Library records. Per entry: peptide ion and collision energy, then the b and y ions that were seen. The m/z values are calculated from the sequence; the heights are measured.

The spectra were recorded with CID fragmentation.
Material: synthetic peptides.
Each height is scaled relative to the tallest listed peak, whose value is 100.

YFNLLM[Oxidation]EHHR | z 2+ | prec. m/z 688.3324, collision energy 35
311.139/21 b2
312.178/59 y2
363.161/2 y5++
419.703/5 y6++
425.182/51 b3
449.237/58 y3
476.245/13 y7++
532.747/2 b8++
533.267/91 y8++
538.266/27 b4
578.279/55 y4
601.277/2 b9++
606.801/31 y9++
651.350/17 b5
725.315/85 y5
798.385/7 b6
838.399/100 y6
927.428/10 b7
951.483/37 y7
1064.487/47 b8
1065.526/58 y8
1201.546/38 b9
1212.594/1 y9

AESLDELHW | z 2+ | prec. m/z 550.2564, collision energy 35
201.087/28 b2
205.097/6 y1
288.119/10 b3
342.156/14 y2
350.158/1 y5++
401.203/5 b4
406.701/1 y6++
450.217/11 y7++
455.240/14 y3
514.738/3 y8++
516.230/7 b5
584.283/15 y4
645.273/4 b6
699.310/46 y5
758.357/6 b7
812.394/16 y6
895.416/12 b8
899.426/100 y7
1028.468/1 y8

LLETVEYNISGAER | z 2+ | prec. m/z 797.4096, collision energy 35
227.175/1 b2
304.162/4 y2
356.218/5 b3
375.199/3 y3
432.220/31 y4
455.225/1 y8++
457.266/5 b4
519.252/51 y5
556.334/13 b5
569.280/1 y10++
619.804/1 y11++
632.336/17 y6
684.326/13 y12++
685.377/10 b6
740.868/2 y13++
746.379/39 y7
848.440/7 b7
909.442/51 y8
962.483/5 b8
1038.485/100 y9
1075.567/16 b9
1137.553/16 y10
1162.599/13 b10
1219.620/1 b11
1238.601/17 y11
1290.658/3 b12
1367.644/8 y12
1419.700/3 b13
1480.728/1 y13

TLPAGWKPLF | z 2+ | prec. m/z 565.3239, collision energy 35
166.086/1 y1
215.139/2 b2
279.170/1 y2
312.192/1 b3
376.223/1 y3
383.229/1 b4
426.242/1 b8++
440.250/1 b5
458.258/100 y8++
482.784/1 b9++
504.318/1 y4
514.800/1 y9++
626.330/1 b6
690.397/1 y5
747.419/2 y6
754.425/1 b7
818.456/1 y7
851.477/1 b8
915.509/9 y8
964.561/1 b9

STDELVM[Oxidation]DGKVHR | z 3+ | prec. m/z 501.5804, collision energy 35
175.119/5 y1
189.087/10 b2
206.127/1 y3++
270.174/1 y4++
298.685/16 y5++
304.114/4 b3
312.178/3 y2
356.198/11 y6++
411.246/5 y3
429.716/18 y7++
433.157/10 b4
479.250/48 y8++
535.792/25 y9++
539.341/3 y4
546.241/6 b5
596.282/4 b11++
596.363/4 y5
600.314/39 y10++
657.827/100 y11++
708.351/8 y12++
711.390/2 y6
792.344/2 b7
858.425/1 y7
907.371/1 b8
957.493/1 y8
964.393/1 b9

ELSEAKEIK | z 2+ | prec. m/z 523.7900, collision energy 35
147.113/1 y1
243.134/11 b2
259.171/1 y4++
260.197/100 y2
294.689/1 y5++
330.166/1 b3
359.211/2 y6++
389.239/7 y3
394.195/3 b7++
402.727/38 y7++
450.737/2 b8++
459.209/33 b4
459.269/33 y8++
517.334/9 y4
530.246/2 b5
588.372/28 y5
658.341/12 b6
717.414/11 y6
787.383/94 b7
804.446/71 y7
900.467/18 b8
917.530/1 y8